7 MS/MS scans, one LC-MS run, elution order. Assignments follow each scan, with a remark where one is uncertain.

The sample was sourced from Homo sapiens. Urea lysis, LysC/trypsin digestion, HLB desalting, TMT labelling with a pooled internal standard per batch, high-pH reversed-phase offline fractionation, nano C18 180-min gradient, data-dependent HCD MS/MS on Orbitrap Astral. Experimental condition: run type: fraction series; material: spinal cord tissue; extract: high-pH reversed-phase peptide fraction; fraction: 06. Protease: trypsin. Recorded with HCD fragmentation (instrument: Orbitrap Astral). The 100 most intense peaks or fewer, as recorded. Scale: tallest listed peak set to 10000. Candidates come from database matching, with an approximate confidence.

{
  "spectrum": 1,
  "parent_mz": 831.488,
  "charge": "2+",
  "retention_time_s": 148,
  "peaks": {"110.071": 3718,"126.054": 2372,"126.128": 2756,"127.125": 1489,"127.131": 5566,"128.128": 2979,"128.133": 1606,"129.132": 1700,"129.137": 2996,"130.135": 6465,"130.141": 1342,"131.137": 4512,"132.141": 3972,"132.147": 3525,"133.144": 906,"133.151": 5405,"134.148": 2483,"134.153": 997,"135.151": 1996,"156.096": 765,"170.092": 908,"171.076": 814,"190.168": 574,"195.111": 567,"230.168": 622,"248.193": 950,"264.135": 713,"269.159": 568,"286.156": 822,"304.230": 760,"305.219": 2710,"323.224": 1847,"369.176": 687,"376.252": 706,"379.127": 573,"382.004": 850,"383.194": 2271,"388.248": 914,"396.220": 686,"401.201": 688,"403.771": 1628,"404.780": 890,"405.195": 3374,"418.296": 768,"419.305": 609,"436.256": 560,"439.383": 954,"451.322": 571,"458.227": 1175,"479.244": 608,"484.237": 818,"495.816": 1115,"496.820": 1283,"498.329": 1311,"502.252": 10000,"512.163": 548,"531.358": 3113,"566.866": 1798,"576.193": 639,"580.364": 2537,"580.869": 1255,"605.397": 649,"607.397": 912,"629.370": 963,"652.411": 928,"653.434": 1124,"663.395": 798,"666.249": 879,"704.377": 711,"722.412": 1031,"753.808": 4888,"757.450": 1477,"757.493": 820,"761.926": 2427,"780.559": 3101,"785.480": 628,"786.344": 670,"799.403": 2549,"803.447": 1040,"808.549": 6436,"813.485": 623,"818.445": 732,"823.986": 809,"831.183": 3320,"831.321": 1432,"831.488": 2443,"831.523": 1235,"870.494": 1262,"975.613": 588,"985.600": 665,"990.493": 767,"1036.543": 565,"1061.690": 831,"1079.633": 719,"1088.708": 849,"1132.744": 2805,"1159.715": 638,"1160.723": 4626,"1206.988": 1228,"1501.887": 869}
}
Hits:
#1 (tmtpro)-AK(tmtpro)PSPAPPSTT, probability 0.99
Molecular formula: C62[13C]14H126N14[15N]4O22
Protein's organism: Homo sapiens
Specificity: one end was not made by the enzyme
What each peak is: {"126.13": "reporter ion", "127.13": "reporter ion", "127.13": "reporter ion", "128.13": "reporter ion", "128.13": "reporter ion", "129.13": "reporter ion", "129.14": "reporter ion", "130.14": "reporter ion", "130.14": "reporter ion", "131.14": "reporter ion", "132.14": "reporter ion", "132.15": "reporter ion", "133.14": "reporter ion", "133.15": "reporter ion", "134.15": "reporter ion", "134.15": "reporter ion", "135.15": "reporter ion", "376.25": "b1", "383.19": "internal PPST", "405.20": "y4", "484.24": "y5-H2O", "502.25": "y5", "780.56": "a2", "808.55": "b2", "831.49": "precursor++", "975.61": "b4-NH3", "1160.72": "b6"}

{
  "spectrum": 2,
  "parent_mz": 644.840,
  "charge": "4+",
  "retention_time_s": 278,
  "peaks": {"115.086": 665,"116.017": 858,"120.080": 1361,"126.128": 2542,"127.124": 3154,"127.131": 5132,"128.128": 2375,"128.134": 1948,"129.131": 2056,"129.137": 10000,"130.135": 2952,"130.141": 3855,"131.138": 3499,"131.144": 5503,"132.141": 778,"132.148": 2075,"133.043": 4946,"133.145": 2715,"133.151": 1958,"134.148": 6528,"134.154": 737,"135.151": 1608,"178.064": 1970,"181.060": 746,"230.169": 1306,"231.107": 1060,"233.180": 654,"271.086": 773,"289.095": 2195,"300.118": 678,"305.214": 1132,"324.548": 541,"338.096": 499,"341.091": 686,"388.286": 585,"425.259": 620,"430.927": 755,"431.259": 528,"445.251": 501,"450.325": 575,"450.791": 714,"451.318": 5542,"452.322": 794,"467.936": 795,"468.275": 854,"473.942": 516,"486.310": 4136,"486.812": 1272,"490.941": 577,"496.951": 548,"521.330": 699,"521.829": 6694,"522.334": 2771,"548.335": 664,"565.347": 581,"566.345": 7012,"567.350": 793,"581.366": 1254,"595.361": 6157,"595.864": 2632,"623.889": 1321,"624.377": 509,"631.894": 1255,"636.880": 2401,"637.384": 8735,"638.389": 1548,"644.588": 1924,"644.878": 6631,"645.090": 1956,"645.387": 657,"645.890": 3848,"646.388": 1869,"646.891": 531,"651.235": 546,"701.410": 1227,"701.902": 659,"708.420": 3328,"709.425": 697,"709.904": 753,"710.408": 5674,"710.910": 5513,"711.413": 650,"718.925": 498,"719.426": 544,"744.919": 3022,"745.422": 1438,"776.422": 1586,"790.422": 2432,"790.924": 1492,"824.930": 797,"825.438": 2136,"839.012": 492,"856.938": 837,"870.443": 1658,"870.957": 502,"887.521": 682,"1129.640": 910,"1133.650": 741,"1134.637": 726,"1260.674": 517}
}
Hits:
#1 (tmtpro)-YK(tmtpro)AAFTEC(cam)C(cam)QAADK(tmtpro) with an M+1 precursor, probability 0.99
Molecular formula: C94[13C]21H182N22[15N]6O33S2
Protein's organism: Homo sapiens
What each peak is: {"120.08": "Imm-F", "126.13": "reporter ion", "127.12": "reporter ion", "127.13": "reporter ion", "128.13": "reporter ion", "128.13": "reporter ion", "129.13": "reporter ion", "129.14": "reporter ion", "130.14": "reporter ion", "130.14": "reporter ion", "131.14": "reporter ion", "131.14": "reporter ion", "132.14": "reporter ion", "132.15": "reporter ion", "133.04": "Imm-C(cam)", "133.15": "reporter ion", "133.15": "reporter ion", "134.15": "reporter ion", "134.15": "reporter ion", "135.15": "reporter ion", "289.10": "internal C(cam)Q", "305.21": "tag ion", "450.79": "b2++", "451.32": "y1", "452.32": "y1 isotope", "468.28": "b1", "486.31": "b3++", "486.81": "b3++ isotope", "521.83": "b4++", "522.33": "b4++ isotope", "548.34": "y2-H2O", "566.35": "y2", "567.35": "y2 isotope", "595.36": "b5++", "595.86": "b5++ isotope", "636.88": "b6-H2O++", "637.38": "y3", "638.39": "y3 isotope", "644.59": "precursor++++", "708.42": "y4", "709.43": "y4 isotope", "710.41": "b7++", "710.91": "b7++ isotope", "711.41": "b7++ 2nd isotope", "790.42": "b8++", "790.92": "b8++ isotope", "870.44": "b9++"}

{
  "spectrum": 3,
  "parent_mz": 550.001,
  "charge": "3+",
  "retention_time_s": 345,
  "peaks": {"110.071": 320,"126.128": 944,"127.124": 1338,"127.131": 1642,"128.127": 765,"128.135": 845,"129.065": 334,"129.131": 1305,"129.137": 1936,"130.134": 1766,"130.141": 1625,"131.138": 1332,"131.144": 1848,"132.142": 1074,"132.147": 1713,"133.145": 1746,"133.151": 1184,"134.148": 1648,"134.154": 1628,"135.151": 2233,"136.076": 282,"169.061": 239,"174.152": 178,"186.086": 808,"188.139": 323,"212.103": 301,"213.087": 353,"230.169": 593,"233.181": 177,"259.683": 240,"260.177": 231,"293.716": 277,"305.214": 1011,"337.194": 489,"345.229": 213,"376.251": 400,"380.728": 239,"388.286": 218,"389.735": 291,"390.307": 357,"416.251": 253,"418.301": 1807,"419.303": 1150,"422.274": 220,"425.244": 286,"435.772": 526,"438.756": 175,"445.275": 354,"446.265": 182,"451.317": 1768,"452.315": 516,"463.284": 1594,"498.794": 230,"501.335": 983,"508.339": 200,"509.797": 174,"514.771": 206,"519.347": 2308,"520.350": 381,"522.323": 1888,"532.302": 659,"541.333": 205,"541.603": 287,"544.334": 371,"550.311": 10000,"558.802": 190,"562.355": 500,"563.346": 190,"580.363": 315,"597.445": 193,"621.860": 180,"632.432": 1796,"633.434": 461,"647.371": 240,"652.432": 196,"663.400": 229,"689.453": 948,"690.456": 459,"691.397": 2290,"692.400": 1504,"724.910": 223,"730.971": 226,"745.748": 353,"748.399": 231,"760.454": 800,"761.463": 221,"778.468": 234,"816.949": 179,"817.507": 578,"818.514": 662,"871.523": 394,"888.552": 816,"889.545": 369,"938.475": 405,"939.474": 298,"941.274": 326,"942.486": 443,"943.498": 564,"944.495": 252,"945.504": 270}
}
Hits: no peptide assigned

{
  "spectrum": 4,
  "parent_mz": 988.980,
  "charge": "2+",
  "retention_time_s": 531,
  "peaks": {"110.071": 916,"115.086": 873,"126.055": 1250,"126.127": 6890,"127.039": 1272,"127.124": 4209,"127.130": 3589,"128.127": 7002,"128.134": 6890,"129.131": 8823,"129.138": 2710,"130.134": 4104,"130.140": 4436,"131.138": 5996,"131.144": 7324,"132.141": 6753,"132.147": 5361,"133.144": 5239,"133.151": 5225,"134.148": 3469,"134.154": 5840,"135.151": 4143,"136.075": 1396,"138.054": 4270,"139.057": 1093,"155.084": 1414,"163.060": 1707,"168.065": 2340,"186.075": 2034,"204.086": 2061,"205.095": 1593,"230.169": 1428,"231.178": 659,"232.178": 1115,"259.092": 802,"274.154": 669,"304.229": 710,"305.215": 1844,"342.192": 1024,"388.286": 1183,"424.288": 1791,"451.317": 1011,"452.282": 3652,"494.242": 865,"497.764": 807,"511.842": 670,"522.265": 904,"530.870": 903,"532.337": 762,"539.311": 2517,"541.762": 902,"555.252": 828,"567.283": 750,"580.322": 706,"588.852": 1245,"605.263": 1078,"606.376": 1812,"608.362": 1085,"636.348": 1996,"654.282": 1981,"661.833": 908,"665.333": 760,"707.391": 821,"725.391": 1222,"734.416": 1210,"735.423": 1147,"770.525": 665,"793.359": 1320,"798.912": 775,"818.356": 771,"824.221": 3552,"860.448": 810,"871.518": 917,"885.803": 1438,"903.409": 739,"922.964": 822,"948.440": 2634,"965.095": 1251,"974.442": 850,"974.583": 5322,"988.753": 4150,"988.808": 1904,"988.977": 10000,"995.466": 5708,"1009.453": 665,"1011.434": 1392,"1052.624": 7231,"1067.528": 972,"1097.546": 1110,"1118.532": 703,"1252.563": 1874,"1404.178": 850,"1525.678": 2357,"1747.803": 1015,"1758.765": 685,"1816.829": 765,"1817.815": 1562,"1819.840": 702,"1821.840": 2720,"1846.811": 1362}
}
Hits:
#1 (tmtpro)-FSWGAEGQRPGFGYGG, probability 0.55
What each peak is: {"126.13": "reporter ion", "127.12": "reporter ion", "127.13": "reporter ion", "128.13": "reporter ion", "128.13": "reporter ion", "129.13": "reporter ion", "129.14": "reporter ion", "130.13": "reporter ion", "130.14": "reporter ion", "131.14": "reporter ion", "131.14": "reporter ion", "132.14": "reporter ion", "132.15": "reporter ion", "133.14": "reporter ion", "133.15": "reporter ion", "134.15": "reporter ion", "134.15": "reporter ion", "135.15": "reporter ion", "136.08": "Imm-Y", "305.22": "tag ion", "424.29": "a1", "452.28": "b1", "539.31": "b2", "654.28": "y7", "725.39": "b3", "793.36": "y8-NH3", "922.96": "b14++", "988.98": "precursor++", "995.47": "y10", "1252.56": "y13", "1525.68": "y15"}

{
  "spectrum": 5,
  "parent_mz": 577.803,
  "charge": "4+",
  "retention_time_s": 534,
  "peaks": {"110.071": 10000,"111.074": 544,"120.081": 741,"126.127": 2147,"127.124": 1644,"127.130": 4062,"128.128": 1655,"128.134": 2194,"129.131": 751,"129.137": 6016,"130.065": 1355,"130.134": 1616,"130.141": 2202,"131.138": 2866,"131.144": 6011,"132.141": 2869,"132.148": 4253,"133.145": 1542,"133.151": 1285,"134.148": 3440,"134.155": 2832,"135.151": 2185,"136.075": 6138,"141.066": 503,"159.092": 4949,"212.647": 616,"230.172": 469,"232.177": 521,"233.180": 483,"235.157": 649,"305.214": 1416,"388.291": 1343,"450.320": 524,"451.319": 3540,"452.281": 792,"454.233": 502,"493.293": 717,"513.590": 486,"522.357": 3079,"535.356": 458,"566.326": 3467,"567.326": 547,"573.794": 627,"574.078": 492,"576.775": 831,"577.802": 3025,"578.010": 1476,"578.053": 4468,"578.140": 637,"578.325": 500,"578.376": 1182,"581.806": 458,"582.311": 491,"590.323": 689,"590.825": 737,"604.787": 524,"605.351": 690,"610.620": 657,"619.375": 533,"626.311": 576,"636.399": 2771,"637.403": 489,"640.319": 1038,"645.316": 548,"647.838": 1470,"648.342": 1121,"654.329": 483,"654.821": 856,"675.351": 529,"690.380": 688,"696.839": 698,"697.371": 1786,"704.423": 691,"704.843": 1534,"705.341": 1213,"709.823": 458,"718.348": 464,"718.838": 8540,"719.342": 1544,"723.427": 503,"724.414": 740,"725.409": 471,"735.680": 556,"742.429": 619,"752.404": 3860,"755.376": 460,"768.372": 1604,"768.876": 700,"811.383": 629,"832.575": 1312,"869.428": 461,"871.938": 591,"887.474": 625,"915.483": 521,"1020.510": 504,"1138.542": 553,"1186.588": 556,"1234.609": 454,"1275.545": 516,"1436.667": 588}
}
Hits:
#1 (tmtpro)-FNWYVDGVEVHNAK(tmtpro) with a sodium ion in place of a proton (+21.982 Da); the site is not settled, probability 0.90
What each peak is: {"110.07": "Imm-H", "111.07": "Imm-H isotope", "120.08": "Imm-F", "126.13": "reporter ion", "127.12": "reporter ion", "127.13": "reporter ion", "128.13": "reporter ion", "128.13": "reporter ion", "129.13": "reporter ion", "129.14": "reporter ion", "130.13": "reporter ion", "130.14": "reporter ion", "131.14": "reporter ion", "131.14": "reporter ion", "132.14": "reporter ion", "132.15": "reporter ion", "133.15": "reporter ion", "133.15": "reporter ion", "134.15": "reporter ion", "134.16": "reporter ion", "135.15": "reporter ion", "136.08": "Imm-Y", "159.09": "Imm-W", "305.21": "tag ion", "451.32": "y1", "452.28": "b1", "522.36": "y2", "566.33": "b2", "567.33": "b2 isotope", "577.80": "precursor++++", "578.05": "precursor++++ isotope", "581.81": "y8-NH3++", "582.31": "y8-NH3++ isotope", "590.32": "y8++", "590.83": "y8++ isotope", "619.38": "y3-NH3", "636.40": "y3", "637.40": "y3 isotope", "647.84": "y9++", "648.34": "y9++ isotope", "697.37": "y10++", "724.41": "a3", "752.40": "b3", "871.94": "y12++", "1186.59": "b7", "1436.67": "b9"}

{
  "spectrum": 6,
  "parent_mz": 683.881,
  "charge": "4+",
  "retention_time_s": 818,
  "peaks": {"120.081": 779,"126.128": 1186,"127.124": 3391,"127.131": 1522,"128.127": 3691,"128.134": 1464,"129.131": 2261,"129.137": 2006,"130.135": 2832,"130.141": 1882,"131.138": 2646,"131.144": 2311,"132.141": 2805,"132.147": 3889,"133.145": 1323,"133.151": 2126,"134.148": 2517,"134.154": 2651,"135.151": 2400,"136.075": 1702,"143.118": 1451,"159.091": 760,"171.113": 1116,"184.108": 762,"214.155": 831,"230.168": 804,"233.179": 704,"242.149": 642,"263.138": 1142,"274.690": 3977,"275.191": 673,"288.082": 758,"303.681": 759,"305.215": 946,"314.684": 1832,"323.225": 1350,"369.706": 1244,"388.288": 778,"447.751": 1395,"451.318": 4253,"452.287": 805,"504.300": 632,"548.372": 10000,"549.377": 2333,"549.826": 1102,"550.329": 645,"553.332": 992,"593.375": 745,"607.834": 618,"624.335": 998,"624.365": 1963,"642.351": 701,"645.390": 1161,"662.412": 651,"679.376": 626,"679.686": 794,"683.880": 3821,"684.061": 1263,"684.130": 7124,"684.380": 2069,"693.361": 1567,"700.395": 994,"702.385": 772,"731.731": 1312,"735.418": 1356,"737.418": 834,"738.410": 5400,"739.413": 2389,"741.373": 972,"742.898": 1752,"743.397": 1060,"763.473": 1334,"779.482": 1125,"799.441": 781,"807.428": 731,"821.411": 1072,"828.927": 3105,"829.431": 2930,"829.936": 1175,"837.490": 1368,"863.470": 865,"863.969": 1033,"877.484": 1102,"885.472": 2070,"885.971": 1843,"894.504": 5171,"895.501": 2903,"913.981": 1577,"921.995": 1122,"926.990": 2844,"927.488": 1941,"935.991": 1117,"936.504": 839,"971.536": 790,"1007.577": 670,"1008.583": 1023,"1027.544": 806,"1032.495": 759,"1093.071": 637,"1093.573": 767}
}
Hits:
#1 (tmtpro)-FTANVGIQIVGDDLTVTNPK(tmtpro) with a sodium ion in place of a proton (+21.982 Da); the site is not settled, probability 0.90
Protein's organism: Homo sapiens
What each peak is: {"120.08": "Imm-F", "126.13": "reporter ion", "127.12": "reporter ion", "127.13": "reporter ion", "128.13": "reporter ion", "128.13": "reporter ion", "129.13": "reporter ion", "129.14": "reporter ion", "130.14": "reporter ion", "130.14": "reporter ion", "131.14": "reporter ion", "131.14": "reporter ion", "132.14": "reporter ion", "132.15": "reporter ion", "133.15": "reporter ion", "133.15": "reporter ion", "134.15": "reporter ion", "134.15": "reporter ion", "135.15": "reporter ion", "143.12": "internal GI-CO", "171.11": "internal GI", "214.16": "internal IQ-CO", "242.15": "internal IQ", "274.69": "y2++", "275.19": "y2++ isotope", "305.22": "tag ion", "451.32": "y1", "452.29": "b1", "548.37": "y2", "549.38": "y2 isotope", "553.33": "b2", "624.37": "b3", "645.39": "y3-NH3", "662.41": "y3", "679.38": "precursor-H2O++++", "683.88": "precursor++++", "684.13": "precursor++++ isotope", "684.38": "precursor++++ 2nd isotope", "693.36": "y10++", "738.41": "b4", "739.41": "b4 isotope", "742.90": "y11++", "743.40": "y11++ isotope", "763.47": "y4", "799.44": "y12++", "837.49": "b5", "863.47": "y13++", "863.97": "y13++ isotope", "877.48": "b6-NH3", "894.50": "b6", "895.50": "b6 isotope", "1007.58": "b7"}

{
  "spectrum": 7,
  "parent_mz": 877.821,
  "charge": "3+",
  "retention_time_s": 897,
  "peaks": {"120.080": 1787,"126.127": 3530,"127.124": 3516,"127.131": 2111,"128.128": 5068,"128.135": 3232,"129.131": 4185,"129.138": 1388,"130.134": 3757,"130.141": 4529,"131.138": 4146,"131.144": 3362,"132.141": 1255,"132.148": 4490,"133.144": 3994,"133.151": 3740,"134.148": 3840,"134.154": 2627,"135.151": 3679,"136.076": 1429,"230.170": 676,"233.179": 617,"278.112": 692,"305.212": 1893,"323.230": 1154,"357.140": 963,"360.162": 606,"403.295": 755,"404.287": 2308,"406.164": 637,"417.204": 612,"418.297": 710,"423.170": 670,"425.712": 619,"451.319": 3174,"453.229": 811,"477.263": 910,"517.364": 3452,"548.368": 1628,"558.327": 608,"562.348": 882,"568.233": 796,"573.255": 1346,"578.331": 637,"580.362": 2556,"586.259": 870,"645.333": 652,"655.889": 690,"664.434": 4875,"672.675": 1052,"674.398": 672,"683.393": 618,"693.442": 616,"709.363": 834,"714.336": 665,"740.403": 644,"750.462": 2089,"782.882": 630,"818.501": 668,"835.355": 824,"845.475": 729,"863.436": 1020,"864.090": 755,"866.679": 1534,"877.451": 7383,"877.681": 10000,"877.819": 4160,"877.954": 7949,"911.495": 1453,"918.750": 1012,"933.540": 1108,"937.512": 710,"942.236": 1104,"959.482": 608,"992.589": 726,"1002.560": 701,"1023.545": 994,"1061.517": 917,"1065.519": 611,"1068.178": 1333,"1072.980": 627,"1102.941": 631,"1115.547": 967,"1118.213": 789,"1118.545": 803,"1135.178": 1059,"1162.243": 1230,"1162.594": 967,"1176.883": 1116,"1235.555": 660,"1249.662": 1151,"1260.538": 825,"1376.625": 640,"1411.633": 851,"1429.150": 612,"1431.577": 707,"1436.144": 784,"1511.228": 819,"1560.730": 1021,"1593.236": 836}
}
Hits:
#1 (tmtpro)-VLFPGN(deam)STQYNILEGLEK(tmtpro), probability 0.95
Molecular formula: C108[13C]14H193N23[15N]4O36
Protein's organism: Homo sapiens
What each peak is: {"120.08": "Imm-F", "126.13": "reporter ion", "127.12": "reporter ion", "127.13": "reporter ion", "128.13": "reporter ion", "128.14": "reporter ion", "129.13": "reporter ion", "129.14": "reporter ion", "130.13": "reporter ion", "130.14": "reporter ion", "131.14": "reporter ion", "131.14": "reporter ion", "132.14": "reporter ion", "132.15": "reporter ion", "133.14": "reporter ion", "133.15": "reporter ion", "134.15": "reporter ion", "134.15": "reporter ion", "135.15": "reporter ion", "136.08": "Imm-Y", "305.21": "tag ion", "357.14": "internal PGN(deam)S", "404.29": "b1", "451.32": "y1", "517.36": "b2", "562.35": "y2-H2O", "580.36": "y2", "664.43": "b3", "683.39": "y9-NH3++", "693.44": "y3", "750.46": "y4", "818.50": "b5", "877.82": "precursor+++", "933.54": "b6", "992.59": "y6", "1002.56": "b7-H2O", "1249.66": "b9"}